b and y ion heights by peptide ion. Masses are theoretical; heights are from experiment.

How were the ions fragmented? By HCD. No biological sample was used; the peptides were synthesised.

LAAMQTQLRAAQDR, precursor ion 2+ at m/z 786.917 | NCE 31
	175.1190/100 [y_1]
	185.1284/15 [b_2]
	256.1656/25 [b_3]
	290.1459/5 [y_2]
	387.2061/6 [b_4]
	489.2416/14 [y_4]
	560.2787/18 [y_5]
	730.3754/5 [y_13++]
	1013.5561/8 [b_9]
	1155.6302/6 [b_11]
	1398.7158/86 [b_13]

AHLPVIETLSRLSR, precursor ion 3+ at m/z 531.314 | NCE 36
	175.1190/5 [y_1]
	209.1033/59 [b_2]
	262.1510/1 [y_2]
	322.1874/22 [b_3]
	375.2350/1 [y_3]
	416.7536/5 [y_7++]
	481.2749/2 [y_8++]
	518.3085/1 [b_5]
	537.8170/5 [y_9++]
	587.3511/3 [y_10++]
	618.3682/2 [y_5]
	635.8775/100 [y_11++]
	692.4196/29 [y_12++]
	731.4523/1 [y_6]
	832.4999/2 [y_7]
	961.5425/2 [y_8]
	1074.6266/2 [y_9]
	1173.6949/1 [y_10]

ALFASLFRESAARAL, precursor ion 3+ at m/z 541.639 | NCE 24
	132.1019/1 [y_1]
	185.1284/17 [b_2]
	203.1390/4 [y_2]
	332.1969/6 [b_3]
	403.2340/2 [b_4]
	430.2773/1 [y_4]
	437.2487/2 [y_8++]
	453.7634/1 [b_8++]
	490.2660/1 [b_5]
	501.3144/1 [y_5]
	510.7829/7 [y_9++]
	518.2847/2 [b_9++]
	567.3250/6 [y_10++]
	588.3464/1 [y_6]
	603.3501/1 [b_6]
	610.8409/31 [y_11++]
	646.3595/38 [y_12++]
	710.8884/2 [b_13++]
	717.3890/1 [y_7]
	719.8937/100 [y_13++]
	776.4357/1 [y_14++]

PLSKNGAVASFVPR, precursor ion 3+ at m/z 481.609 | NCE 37
	175.1190/28 [y_1]
	186.1237/2 [y_3++]
	211.1441/20 [b_2]
	259.6579/2 [y_4++]
	270.6606/2 [b_5++]
	272.1717/52 [y_2]
	298.1761/8 [b_3]
	299.1714/3 [b_6++]
	303.1739/2 [y_5++]
	334.6899/6 [b_7++]
	371.2401/28 [y_3]
	384.2242/2 [b_8++]
	426.2711/6 [b_4]
	518.3085/41 [y_4]
	540.3140/4 [b_5]
	573.3250/4 [y_11++]
	597.3355/3 [b_6]
	605.3406/87 [y_5]
	668.3726/15 [b_7]
	676.3777/100 [y_6]
	767.4410/3 [b_8]
	775.4461/25 [y_7]
	838.4781/1 [b_9]
	846.4832/4 [y_8]
	903.5047/12 [y_9]
	1017.5476/15 [y_10]

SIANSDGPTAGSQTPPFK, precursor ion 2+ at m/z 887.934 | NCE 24
	147.1128/6 [y_1]
	201.1234/13 [b_2]
	272.1605/8 [b_3]
	386.2034/8 [b_4]
	391.2340/11 [y_3]
	473.2354/9 [b_5]
	488.2867/100 [y_4]
	565.7957/6 [y_11++]
	588.2624/12 [b_6]
	589.3344/12 [y_5]
	594.3064/5 [y_12++]
	695.3359/5 [y_14++]
	717.3930/5 [y_6]
	752.3574/13 [y_15++]
	787.8759/28 [y_16++]
	804.4250/7 [y_7]
	844.4179/12 [y_17++]
	861.4465/56 [y_8]
	914.4214/9 [b_10]
	932.4836/14 [y_9]
	1033.5312/7 [y_10]
	1130.5841/29 [y_11]
	1186.5334/7 [b_13]
	1187.6055/33 [y_12]
	1287.5812/12 [b_14]
	1302.6324/32 [y_13]
	1389.6644/23 [y_14]
	1503.7074/6 [y_15]
	1574.7445/8 [y_16]

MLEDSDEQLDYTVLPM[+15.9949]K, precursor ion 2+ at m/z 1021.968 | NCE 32
	147.1128/3 [y_1]
	245.1318/23 [b_2]
	294.1482/11 [y_2]
	374.1744/7 [b_3]
	391.2010/100 [y_3]
	489.2014/5 [b_4]
	504.2850/26 [y_4]
	603.3535/4 [y_5]
	691.2603/4 [b_6]
	704.4011/8 [y_6]
	820.3029/2 [b_7]
	867.4645/5 [y_7]
	948.3615/5 [b_8]
	982.4914/8 [y_8]
	1061.4456/2 [b_9]
	1095.5754/5 [y_9]
	1223.6340/1 [y_10]
	1669.7626/2 [y_14]

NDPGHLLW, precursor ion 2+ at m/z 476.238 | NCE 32
	205.0972/95 [y_1]
	230.0771/73 [b_2]
	261.1088/1 [b_5++]
	317.6508/3 [b_6++]
	318.1812/17 [y_2]
	327.1299/3 [b_3]
	361.7029/35 [y_6++]
	374.1928/1 [b_7++]
	521.2103/12 [b_5]
	568.3242/11 [y_4]
	625.3456/12 [y_5]
	634.2944/24 [b_6]
	722.3984/100 [y_6]
	747.3784/18 [b_7]
	837.4254/3 [y_7]

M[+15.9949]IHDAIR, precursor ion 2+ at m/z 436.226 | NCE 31
	175.1190/21 [y_1]
	261.1267/5 [b_2]
	288.2030/3 [y_2]
	306.1666/100 [y_5++]
	359.2401/28 [y_3]
	362.7086/11 [y_6++]
	398.1856/5 [b_3]
	474.2671/55 [y_4]
	513.2126/3 [b_4]
	584.2497/4 [b_5]
	611.3260/100 [y_5]
	697.3338/2 [b_6]
	724.4100/9 [y_6]

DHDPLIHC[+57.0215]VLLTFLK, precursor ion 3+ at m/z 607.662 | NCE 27
	147.1128/15 [y_1]
	253.0931/15 [b_2]
	260.1969/3 [y_2]
	368.1201/26 [b_3]
	414.7036/14 [b_7++]
	494.7189/18 [b_8++]
	544.2531/14 [b_9++]
	565.8232/29 [y_9++]
	578.2569/4 [b_5]
	600.7952/9 [b_10++]
	621.3970/7 [y_5]
	622.3652/6 [y_10++]
	657.3372/4 [b_11++]
	678.9072/3 [y_11++]
	691.3409/15 [b_6]
	707.8610/9 [b_12++]
	727.4336/100 [y_12++]
	734.4811/12 [y_6]
	784.9471/63 [y_13++]
	833.5495/15 [y_7]
	993.5801/27 [y_8]
	1130.6390/4 [y_9]

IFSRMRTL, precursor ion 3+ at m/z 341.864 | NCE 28
	132.1019/13 [y_1]
	382.2158/19 [y_6++]
	389.2507/3 [y_3]
	446.7447/9 [b_7++]
	455.7500/100 [y_7++]
	520.2912/3 [y_4]

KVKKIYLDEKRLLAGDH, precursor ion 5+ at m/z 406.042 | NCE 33
	156.0768/100 [y_1]
	200.0848/1 [y_4++]
	228.1707/3 [b_2]
	271.1037/9 [y_2]
	328.1252/14 [y_3]
	346.8612/4 [y_9+++]
	356.2656/2 [b_3]
	391.2194/4 [y_7++]
	399.1623/20 [y_4]
	422.8982/1 [y_11+++]
	455.2669/4 [y_8++]
	494.8131/1 [b_8++]
	512.2463/2 [y_5]
	519.7881/4 [y_9++]
	577.3016/5 [y_10++]
	600.3440/1 [y_15+++]
	623.3819/2 [b_10++]
	625.3304/2 [y_6]
	633.8437/3 [y_11++]
	715.3754/2 [y_12++]

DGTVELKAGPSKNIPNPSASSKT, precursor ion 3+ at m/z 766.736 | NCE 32
	120.0655/4 [y_1]
	173.0557/9 [b_2]
	248.1605/16 [y_2]
	274.1034/73 [b_3]
	335.1925/8 [y_3]
	339.1768/3 [y_7++]
	373.1718/15 [b_4]
	422.2245/15 [y_4]
	444.7247/18 [y_9++]
	493.2617/9 [y_5]
	501.2667/2 [y_10++]
	502.2144/28 [b_5]
	558.2882/24 [y_11++]
	580.2937/7 [y_6]
	592.3195/6 [b_12++]
	615.2985/11 [b_6]
	622.3357/3 [y_12++]
	649.3409/43 [b_13++]
	677.3464/60 [y_7]
	705.8830/17 [b_14++]
	714.3781/3 [y_14++]
	742.8888/7 [y_15++]
	743.3934/8 [b_7]
	754.4094/2 [b_15++]
	778.4073/13 [y_16++]
	791.3893/10 [y_8]
	814.4305/13 [b_8]
	842.4548/9 [y_17++]
	871.4520/14 [b_9]
	888.4421/100 [y_9]
	898.9969/6 [y_18++]
	903.4733/1 [b_18++]
	938.9918/1 [b_19++]
	963.5182/10 [y_19++]
	968.5048/1 [b_10]
	1001.5262/6 [y_10]
	1013.0524/5 [y_20++]
	1026.0238/2 [b_21++]
	1055.5367/2 [b_11]
	1063.5762/1 [y_21++]
	1115.5691/5 [y_11]
	1183.6317/2 [b_12]
	1297.6747/1 [b_13]
	1410.7587/1 [b_14]